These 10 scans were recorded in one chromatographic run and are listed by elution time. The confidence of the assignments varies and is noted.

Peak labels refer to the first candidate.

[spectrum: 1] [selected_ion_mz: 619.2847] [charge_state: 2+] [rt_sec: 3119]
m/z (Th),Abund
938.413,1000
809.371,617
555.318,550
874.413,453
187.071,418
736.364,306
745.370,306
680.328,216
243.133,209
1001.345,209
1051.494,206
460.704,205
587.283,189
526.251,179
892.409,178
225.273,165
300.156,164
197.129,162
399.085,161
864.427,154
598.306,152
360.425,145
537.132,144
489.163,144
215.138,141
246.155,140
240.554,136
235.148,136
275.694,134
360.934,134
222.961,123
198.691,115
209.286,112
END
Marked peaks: 187.071: b2, 300.156: b3, 460.704: y7-H2O++, 526.251: y8++, 587.283: prec-CH4SO++, 680.328: y5, 745.370: y6-CH4SO, 809.371: y6, 874.413: y7-CH4SO, 938.413: y7, 1051.494: y8
Candidates, best first:
  DAIEEEEM(+15.99)KK (leaning)
Measured neutral mass: 1236.555 Da

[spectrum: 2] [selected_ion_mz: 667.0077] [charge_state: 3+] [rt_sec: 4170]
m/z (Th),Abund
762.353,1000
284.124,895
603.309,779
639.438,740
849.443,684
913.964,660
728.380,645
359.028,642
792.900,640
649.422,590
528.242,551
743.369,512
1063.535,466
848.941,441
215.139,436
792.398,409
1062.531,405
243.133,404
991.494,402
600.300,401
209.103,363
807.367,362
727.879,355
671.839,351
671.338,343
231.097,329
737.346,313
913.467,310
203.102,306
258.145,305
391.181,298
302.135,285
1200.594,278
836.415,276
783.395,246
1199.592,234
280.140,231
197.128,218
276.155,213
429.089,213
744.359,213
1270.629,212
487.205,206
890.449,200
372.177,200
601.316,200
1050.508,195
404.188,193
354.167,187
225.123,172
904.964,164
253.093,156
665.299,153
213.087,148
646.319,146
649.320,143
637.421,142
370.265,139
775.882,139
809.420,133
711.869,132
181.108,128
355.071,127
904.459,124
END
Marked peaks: 258.145: y2-H2O, 276.155: y2, 280.140: internal AAH, 284.124: b3-H2O, 302.135: b3, 354.167: internal ELE-H2O, 372.177: internal ELE, 391.181: y3, 487.205: internal PHHD, 528.242: y4, 600.300: y10++, 665.299: y5, 671.338: y12++, 671.839: y12++ isotope, 727.879: y13++, 728.380: b7, 762.353: y6, 783.395: y14-H2O++, 792.398: y14++, 792.900: y14++ isotope, 848.941: y15++, 849.443: y15++ isotope, 890.449: y7, 904.459: y16-H2O++, 904.964: y16-H2O++ isotope, 913.467: y16++, 913.964: y16++ isotope, 991.494: y8, 1062.531: y9, 1063.535: y9 isotope, 1199.592: y10, 1200.594: y10 isotope, 1270.629: y11
Candidates, best first:
  ATELELAAHATKPHHDEK isolated at M+1 (confident)
Mods: none
Intensity explained: 58%
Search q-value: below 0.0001
Measured neutral mass: 1998.001 Da (M+1 peak)
Residues whose order the peaks leave open: A1-T2, E17-K18

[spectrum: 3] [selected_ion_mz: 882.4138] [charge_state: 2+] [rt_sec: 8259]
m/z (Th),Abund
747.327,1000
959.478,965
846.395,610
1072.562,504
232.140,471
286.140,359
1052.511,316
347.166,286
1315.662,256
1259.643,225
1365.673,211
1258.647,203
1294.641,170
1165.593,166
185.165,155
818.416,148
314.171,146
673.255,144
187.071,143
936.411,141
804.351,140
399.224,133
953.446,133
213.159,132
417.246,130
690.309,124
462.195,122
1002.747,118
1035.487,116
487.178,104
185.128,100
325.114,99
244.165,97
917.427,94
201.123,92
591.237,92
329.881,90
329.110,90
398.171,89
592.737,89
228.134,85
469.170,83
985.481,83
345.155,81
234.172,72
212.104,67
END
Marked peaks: 185.165: internal LV-CO, 213.159: internal LV, 232.140: y2, 286.140: internal GVE, 329.110: b4-H2O, 345.155: internal TGW, 347.166: y3, 462.195: y4, 487.178: b6-H2O, 591.237: y5, 673.255: b7-H2O, 690.309: y6, 747.327: y7, 804.351: b8, 846.395: y8, 917.427: b9, 959.478: y9, 1072.562: y10, 1258.647: y11, 1259.643: y11 isotope, 1315.662: y12
Candidates, best first:
  SGSDTGWLLVGVEDDGR isolated at M+1 (confident)
Mods: none
Intensity explained: 66%
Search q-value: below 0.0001
Measured neutral mass: 1762.813 Da (M+1 peak)
Residues whose order the peaks leave open: S1-T5, G16-R17

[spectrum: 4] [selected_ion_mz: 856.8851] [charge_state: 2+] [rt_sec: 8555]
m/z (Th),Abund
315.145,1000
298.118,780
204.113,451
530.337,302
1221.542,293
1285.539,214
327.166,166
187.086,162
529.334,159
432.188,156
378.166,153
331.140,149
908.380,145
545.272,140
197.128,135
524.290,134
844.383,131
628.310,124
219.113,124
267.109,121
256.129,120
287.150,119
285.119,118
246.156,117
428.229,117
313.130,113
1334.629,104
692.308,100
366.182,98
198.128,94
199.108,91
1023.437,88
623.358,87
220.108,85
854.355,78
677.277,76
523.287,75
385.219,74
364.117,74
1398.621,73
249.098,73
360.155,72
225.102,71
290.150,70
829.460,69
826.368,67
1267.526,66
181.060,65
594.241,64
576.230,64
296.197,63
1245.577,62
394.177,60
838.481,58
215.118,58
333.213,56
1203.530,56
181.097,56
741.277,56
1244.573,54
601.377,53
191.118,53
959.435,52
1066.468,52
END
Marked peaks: 267.109: y2-H2O, 285.119: y2, 287.150: a2, 298.118: b2-NH3, 315.145: b2, 428.229: b3, 432.188: y3, 545.272: y4, 741.277: internal PTYSEM(+31.99), 1267.526: y10-H2O, 1285.539: y10, 1398.621: y11
Candidates, best first:
  WQLPTYSEM(+31.99)LFEH (doubtful)
Measured neutral mass: 1711.756 Da

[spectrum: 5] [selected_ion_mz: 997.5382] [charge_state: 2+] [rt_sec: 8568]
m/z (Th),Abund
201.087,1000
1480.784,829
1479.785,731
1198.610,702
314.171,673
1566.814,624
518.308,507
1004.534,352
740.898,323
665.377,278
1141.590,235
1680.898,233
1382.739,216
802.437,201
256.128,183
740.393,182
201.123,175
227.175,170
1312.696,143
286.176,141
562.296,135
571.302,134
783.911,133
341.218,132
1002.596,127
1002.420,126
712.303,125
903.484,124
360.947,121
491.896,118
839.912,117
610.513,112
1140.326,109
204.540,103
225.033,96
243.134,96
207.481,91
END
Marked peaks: 201.087: b2, 201.123: internal IS, 227.175: internal II, 243.134: internal EI, 256.128: internal SPA, 286.176: a3, 314.171: b3, 518.308: y4, 562.296: y9-H2O++, 571.302: y9++, 665.377: y5, 740.393: y13++, 740.898: y13++ isotope, 783.911: y14++, 802.437: y6, 903.484: y7, 1004.534: y8, 1141.590: y9, 1198.610: y10, 1382.739: y12, 1479.785: y13, 1480.784: y13 isotope, 1566.814: y14
Candidates, best first:
  AEIISPALGHTTHFPVFR isolated at M+1 (confident)
Mods: none
Intensity explained: 82%
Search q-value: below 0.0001
Measured neutral mass: 1993.062 Da (M+1 peak)
Residues whose order the peaks leave open: A1-E2, A7-L8, P15-R18

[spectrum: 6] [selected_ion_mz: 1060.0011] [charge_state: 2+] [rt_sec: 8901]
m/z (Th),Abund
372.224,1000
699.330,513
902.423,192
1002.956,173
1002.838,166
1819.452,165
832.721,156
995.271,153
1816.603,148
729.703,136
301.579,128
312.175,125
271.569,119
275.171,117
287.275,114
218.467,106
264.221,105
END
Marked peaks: 275.171: y3, 372.224: y4, 699.330: y7, 1002.956: y18++
Candidates, best first:
  LSQWFDGQWASLPDDPGAK isolated at M+1 (tentative)
Measured neutral mass: 2117.988 Da (M+1 peak)

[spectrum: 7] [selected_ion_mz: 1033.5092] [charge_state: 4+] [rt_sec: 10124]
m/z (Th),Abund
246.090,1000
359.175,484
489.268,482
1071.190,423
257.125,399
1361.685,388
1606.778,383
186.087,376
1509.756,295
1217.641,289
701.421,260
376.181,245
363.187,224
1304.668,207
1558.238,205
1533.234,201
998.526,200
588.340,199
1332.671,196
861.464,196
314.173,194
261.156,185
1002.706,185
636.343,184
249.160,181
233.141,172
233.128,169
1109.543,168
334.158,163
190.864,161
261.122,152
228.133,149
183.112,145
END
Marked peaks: 246.090: b2, 359.175: b3, 363.187: y3, 861.464: y8, 998.526: y9, 1071.190: y28+++, 1558.238: b27-NH3++
Candidates, best first:
  MNIYIGNLPYSVTDEDLRDKFSEFGQVHSANIITDK isolated at M+1 (tentative)
  MNIYIGNLPYSVTDEDLRDKFSEFGQ(+0.98)VHSANIITDK (doubtful)
Measured neutral mass: 4130.008 Da (M+1 peak)

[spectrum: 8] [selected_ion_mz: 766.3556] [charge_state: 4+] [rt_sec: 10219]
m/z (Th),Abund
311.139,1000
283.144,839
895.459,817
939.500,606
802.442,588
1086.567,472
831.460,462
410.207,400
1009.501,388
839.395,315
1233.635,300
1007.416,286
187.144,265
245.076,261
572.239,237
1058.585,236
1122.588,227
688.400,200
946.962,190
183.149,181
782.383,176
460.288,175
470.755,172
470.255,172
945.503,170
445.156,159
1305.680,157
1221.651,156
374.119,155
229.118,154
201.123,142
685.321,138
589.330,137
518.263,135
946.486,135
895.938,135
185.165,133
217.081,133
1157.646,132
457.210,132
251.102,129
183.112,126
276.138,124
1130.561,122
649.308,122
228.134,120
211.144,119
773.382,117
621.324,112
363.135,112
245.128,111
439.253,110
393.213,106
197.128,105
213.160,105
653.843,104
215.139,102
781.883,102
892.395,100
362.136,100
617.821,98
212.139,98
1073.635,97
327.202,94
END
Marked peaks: 212.139: b2-CH4SO, 276.138: b2, 374.119: internal DEE, 393.213: y7-NH3++, 445.156: internal DEEA, 460.288: y4, 470.255: y8++, 470.755: y8++ isotope, 518.263: b4, 589.330: y5, 649.308: b5, 688.400: y6, 781.883: y13++, 782.383: y13++ isotope, 802.442: y7, 839.395: y14++, 892.395: b7, 895.938: y15++, 939.500: y8, 1007.416: b8, 1086.567: y9, 1233.635: y10
Candidates, best first:
  M(+15.99)KLEMNEDYTLDEEAFFHNVETALR isolated at M+1 (confident)
Mods: oxidation on M1
Intensity explained: 35%
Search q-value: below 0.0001
Measured neutral mass: 3061.393 Da (M+1 peak)
Residues whose order the peaks leave open: M1-K2, L3-E4, N6-E7, Y9-T10, E13-A15, T22-R25

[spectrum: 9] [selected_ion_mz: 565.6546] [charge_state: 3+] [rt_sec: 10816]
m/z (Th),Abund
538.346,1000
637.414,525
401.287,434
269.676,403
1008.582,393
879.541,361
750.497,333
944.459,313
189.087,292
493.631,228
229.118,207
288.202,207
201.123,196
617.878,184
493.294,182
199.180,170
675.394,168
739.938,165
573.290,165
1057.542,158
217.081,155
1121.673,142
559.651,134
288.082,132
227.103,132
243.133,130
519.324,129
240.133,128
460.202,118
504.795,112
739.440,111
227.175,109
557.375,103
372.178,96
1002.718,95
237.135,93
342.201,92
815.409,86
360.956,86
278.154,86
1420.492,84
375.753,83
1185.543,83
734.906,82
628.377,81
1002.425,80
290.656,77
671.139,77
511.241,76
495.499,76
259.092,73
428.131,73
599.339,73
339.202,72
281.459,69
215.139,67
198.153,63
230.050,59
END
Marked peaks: 189.087: a2, 199.180: internal LL-CO, 201.123: internal DL-CO, 215.139: internal LE-CO, 217.081: b2, 227.175: internal LL, 229.118: internal DL, 237.135: internal VH, 243.133: internal LE, 259.092: internal EE, 269.676: y4++, 288.202: y2, 342.201: internal DLL, 372.178: internal LEE, 375.753: y6++, 401.287: y3, 460.202: b4, 493.294: y12+++, 493.631: y12+++ isotope, 504.795: y8++, 538.346: y4, 573.290: b5, 617.878: y10++, 637.414: y5, 675.394: y11++, 739.440: y12++, 739.938: y12++ isotope, 750.497: y6, 815.409: b7, 879.541: y7, 944.459: b8, 1008.582: y8, 1057.542: b9, 1121.673: y9
Candidates, best first:
  SEKDLLEELVHIIR isolated at M+1 (confident)
Mods: none
Intensity explained: 78%
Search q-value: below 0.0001
Measured neutral mass: 1693.942 Da (M+1 peak)
Residues whose order the peaks leave open: S1-E2, I13-R14

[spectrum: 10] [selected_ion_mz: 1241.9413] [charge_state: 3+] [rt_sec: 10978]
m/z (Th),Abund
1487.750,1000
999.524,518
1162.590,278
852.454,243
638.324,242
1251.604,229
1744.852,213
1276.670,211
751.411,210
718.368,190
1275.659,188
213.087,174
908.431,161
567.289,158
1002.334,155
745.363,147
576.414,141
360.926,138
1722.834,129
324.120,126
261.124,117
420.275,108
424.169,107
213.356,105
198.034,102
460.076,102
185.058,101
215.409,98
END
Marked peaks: 213.087: internal PD, 261.124: internal YP, 567.289: y4, 638.324: y5, 718.368: b12++, 745.363: b6, 751.411: y6, 852.454: y7, 908.431: b7, 999.524: y8, 1162.590: y9, 1251.604: b10, 1275.659: y10, 1276.670: y10 isotope, 1487.750: y12, 1744.852: y14
Candidates, best first:
  AYPYIHYLETLAAQSGAEQEPDLYFTLAQTYR isolated at M+1 (fairly confident)
Mods: none
Intensity explained: 75%
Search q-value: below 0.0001
Measured neutral mass: 3722.802 Da (M+1 peak)
Residues whose order the peaks leave open: A1-H6, L8-T10, L11-A12, A13-E18, Q19-E20, P21-D22, Q29-R32

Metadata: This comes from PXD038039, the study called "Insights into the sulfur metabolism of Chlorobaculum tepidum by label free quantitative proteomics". The sample originates from Chlorobaculum tepidum TLS. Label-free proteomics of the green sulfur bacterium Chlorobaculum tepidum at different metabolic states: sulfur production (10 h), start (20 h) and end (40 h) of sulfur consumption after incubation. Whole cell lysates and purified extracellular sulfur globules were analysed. Sample conditions: material: whole cell lysate; time: 20 hours post incubation. Enzyme: trypsin. The fragments were produced by HCD.